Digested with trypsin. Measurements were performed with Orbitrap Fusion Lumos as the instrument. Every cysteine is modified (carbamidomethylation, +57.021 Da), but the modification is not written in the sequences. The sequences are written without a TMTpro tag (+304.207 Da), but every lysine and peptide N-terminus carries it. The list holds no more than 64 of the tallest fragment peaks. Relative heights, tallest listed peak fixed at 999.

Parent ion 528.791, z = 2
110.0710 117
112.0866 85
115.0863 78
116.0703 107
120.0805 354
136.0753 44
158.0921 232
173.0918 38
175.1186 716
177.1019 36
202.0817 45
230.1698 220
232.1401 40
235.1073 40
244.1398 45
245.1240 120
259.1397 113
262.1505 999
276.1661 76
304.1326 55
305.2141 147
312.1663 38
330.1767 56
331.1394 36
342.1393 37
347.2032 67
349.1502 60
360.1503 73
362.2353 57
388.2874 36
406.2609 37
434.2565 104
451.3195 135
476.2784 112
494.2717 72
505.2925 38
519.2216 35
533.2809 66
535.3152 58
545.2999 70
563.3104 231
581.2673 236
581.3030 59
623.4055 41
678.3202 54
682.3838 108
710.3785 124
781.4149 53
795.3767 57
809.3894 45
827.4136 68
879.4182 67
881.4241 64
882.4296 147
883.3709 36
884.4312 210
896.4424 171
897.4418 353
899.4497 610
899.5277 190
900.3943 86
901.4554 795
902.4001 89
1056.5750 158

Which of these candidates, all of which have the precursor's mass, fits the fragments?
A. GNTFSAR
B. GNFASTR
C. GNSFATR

Option C, GNSFATR. The b and y ions that match come to 4 for A, 6 for B and 10 for C.

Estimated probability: 0.99
Peak identities:
| m/z | ion |
|---|---|
| 175.1186 | y1 +R |
| 276.1661 | y2 +T |
| 347.2032 | y3 +A |
| 494.2717 | y4 +F |
| 581.3030 | y5 +S |
| 362.2353 | b1 +G |
| 476.2784 | b2 +N |
| 563.3104 | b3 +S |
| 710.3785 | b4 +F |
| 781.4149 | b5 +A |
| 158.0921 | y1-NH3 |
| 259.1397 | y2-NH3 |
| 330.1767 | y3-NH3 |
| 678.3202 | y6-NH3 |
| 545.2999 | b3-H2O |
| 535.3152 | a3 |
| 682.3838 | a4 |
| 1056.5750 | parent |
| 331.1394 | internal-NSF-H2O |
| 349.1502 | internal-NSF |
| 112.0866 | immonium R-NH3 |
| 120.0805 | immonium F |
| 305.2141 | intact tag |